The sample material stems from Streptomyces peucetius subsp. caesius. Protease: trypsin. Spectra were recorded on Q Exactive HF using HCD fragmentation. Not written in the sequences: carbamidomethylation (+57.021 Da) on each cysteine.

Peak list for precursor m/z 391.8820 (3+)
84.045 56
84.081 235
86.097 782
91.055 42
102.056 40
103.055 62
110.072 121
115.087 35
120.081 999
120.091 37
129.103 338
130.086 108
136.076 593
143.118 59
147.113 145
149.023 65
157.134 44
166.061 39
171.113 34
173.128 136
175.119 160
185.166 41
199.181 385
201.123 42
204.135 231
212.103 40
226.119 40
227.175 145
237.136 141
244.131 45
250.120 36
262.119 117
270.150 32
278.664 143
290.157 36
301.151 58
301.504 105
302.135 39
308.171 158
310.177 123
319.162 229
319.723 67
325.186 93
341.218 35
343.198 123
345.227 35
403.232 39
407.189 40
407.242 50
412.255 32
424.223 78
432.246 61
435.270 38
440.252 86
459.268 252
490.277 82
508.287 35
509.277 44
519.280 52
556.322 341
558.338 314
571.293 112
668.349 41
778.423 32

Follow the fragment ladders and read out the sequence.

The uncharged mass of the precursor at m/z 391.8820 (3+) is 1172.624 Da.

Series: y; read from: C-terminus; start: water plus a proton (19.018):
y1 147.113: +128.095 = K
y2 204.135: +57.022 = G
y3 319.162: +115.027 = perhaps D
y4 432.246: +113.084 = L/I
y5 519.280: +87.034 = S
Step from the final y ion to the whole peptide (MH+): 654.35 = a stretch of undetermined residues

Stepping through the b ions from the N-terminus, beginning from a proton (1.007):
b2 237.136: +236.129 = perhaps H + V (order unknown)
b3 308.171: +71.035 = A
b4 407.242: +99.071 = V
b5 508.287: +101.045 = T

Across the two ladders, b 508.287 to the complement of y 519.280: 147.07 = F

Result: {236.129}AVTFSL{115.027}GK, incomplete where a mass is shown. Any L could be I.

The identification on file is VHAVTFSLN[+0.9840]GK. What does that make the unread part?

236.129 = VH (calculated 236.127)
115.027 = N[+0.9840] (calculated 115.027)
Peptide mass: 1172.619 Da (calculated).

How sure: very high
Identified fragments:
84.081 → K-NH3 immonium
86.097 → L/I immonium
110.072 → H immonium
120.081 → F immonium
129.103 → y_1-H2O
130.086 → y_1-NH3
147.113 → y_1
204.135 → y_2
237.136 → b_2
290.157 → b_3-H2O
301.151 → y_3-H2O
302.135 → y_3-NH3
308.171 → b_3
319.162 → y_3
407.242 → b_4
432.246 → y_4
490.277 → b_5-H2O
508.287 → b_5
519.280 → y_5